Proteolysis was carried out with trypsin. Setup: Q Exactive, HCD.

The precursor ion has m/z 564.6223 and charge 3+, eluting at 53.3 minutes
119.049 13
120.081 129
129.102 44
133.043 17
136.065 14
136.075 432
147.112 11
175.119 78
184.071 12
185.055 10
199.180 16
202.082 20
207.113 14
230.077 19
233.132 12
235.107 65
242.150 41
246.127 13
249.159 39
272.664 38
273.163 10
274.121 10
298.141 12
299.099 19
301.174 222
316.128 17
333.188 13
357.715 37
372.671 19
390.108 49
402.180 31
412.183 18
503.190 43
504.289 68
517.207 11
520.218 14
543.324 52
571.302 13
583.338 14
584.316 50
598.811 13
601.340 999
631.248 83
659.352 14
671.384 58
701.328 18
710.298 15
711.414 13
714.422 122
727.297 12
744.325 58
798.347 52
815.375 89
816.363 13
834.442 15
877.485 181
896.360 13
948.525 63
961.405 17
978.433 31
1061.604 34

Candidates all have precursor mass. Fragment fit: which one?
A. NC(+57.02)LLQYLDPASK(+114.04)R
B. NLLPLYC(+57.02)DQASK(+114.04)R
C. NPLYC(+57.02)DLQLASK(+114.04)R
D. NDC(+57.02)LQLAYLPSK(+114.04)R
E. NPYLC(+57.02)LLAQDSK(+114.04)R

Best fit: D
Counting the matched b and y ions gives 2 for A, 4 for B, 2 for C, 16 for D and 3 for E.

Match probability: 0.99
Peak assignments:
133.043,C(cam) immonium
136.075,Y immonium
175.119,y1
202.082,a2
207.113,int(AY-CO)
230.077,b2
235.107,int(AY)
242.150,int(LQ)
246.127,int(C(+57.02)L-CO)
274.121,int(C(+57.02)L)
301.174,y4++
357.715,y5++
390.108,b3
402.180,int(C(+57.02)LQ)
503.190,b4
504.289,y3
517.207,int(DC(+57.02)LQ)
584.316,y4-NH3
601.340,y4
631.248,b5
714.422,y5
744.325,b6
798.347,b7-NH3
815.375,b7
877.485,y6
948.525,y7
961.405,b8-NH3
978.433,b8
1061.604,y8